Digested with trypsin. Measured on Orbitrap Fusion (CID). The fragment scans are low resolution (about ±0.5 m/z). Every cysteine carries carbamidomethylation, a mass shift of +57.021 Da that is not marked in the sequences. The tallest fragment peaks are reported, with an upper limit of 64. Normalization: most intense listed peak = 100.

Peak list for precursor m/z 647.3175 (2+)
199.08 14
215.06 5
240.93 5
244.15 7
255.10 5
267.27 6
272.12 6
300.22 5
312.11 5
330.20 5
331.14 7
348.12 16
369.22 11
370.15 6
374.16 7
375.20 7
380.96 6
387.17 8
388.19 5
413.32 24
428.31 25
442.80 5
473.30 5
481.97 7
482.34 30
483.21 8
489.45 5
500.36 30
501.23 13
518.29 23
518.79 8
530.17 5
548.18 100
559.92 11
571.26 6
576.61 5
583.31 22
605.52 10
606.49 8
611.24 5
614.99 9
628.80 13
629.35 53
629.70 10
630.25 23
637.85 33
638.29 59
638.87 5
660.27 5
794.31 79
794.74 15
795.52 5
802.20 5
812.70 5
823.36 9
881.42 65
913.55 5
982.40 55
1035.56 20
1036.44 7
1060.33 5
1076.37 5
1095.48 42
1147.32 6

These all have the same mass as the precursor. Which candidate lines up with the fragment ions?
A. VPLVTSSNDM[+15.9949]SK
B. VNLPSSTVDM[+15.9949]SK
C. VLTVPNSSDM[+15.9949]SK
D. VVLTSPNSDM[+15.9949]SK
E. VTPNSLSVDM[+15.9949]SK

Answer: D
Matched b and y ions stand at 5 for A, 4 for B, 7 for C, 14 for D and 5 for E.

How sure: 0.99
Peak assignments: {"199.08": "b_2", "312.11": "b_3", "413.32": "b_4", "482.34": "b_5-H2O", "483.21": "b_5-H2O iso1", "500.36": "b_5", "501.23": "b_5 iso1", "548.18": "y_10 2+", "583.31": "y_5", "638.29": "precursor-H2O 2+", "794.31": "y_7", "881.42": "y_8", "913.55": "b_9", "982.40": "y_9", "1095.48": "y_10"}